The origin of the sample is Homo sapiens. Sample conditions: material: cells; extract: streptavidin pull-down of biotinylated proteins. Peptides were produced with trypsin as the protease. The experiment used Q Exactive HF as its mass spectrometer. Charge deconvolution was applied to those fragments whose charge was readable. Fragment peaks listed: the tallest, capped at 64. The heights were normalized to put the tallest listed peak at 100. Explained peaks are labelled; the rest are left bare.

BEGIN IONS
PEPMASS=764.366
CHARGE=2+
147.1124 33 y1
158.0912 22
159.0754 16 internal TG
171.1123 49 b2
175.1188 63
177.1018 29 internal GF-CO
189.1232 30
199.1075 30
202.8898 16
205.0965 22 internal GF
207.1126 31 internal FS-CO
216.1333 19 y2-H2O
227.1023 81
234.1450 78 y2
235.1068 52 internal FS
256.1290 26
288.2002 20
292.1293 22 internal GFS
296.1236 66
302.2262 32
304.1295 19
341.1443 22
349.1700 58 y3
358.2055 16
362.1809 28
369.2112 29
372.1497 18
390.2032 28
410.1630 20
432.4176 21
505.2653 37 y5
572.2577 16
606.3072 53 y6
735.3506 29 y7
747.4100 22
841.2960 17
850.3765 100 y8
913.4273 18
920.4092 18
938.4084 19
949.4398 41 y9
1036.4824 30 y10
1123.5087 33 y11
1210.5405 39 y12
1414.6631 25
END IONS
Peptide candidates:
1. IGFSSSVDETGVDSK | secure, 99%
Calculated mass: 1526.7100 Da | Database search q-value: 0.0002